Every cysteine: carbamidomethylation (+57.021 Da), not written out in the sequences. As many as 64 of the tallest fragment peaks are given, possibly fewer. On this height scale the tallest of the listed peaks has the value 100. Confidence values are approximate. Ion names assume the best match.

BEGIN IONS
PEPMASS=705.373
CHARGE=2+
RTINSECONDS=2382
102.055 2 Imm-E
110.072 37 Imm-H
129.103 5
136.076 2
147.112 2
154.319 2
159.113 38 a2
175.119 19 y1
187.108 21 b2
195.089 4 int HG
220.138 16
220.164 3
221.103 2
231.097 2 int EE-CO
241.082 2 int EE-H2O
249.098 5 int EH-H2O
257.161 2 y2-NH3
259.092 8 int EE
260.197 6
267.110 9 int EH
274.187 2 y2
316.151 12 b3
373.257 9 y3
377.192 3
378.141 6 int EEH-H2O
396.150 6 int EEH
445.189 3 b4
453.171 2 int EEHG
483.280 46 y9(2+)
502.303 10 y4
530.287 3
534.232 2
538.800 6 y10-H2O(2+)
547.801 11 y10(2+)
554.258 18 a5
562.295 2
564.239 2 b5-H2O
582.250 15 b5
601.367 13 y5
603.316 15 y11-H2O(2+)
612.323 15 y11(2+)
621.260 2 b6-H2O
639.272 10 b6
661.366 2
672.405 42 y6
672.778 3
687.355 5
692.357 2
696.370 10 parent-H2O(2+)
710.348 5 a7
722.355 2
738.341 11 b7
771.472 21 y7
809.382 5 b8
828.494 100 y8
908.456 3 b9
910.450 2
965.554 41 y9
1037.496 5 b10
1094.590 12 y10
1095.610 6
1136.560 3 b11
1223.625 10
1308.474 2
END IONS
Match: SVEEHGVAVEVVR [0.99]
Mods: none
Elemental formula: C60H100N18O21
Monoisotopic mass: 1408.7310 Da
Residues the ladder does not order: S1-V2

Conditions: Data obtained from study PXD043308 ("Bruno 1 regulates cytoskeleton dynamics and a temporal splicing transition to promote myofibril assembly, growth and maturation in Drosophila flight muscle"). The material is from Drosophila melanogaster. Sample details: material: flight muscle. Proteins were digested with trypsin. How were the spectra acquired? On Q Exactive HF, using HCD.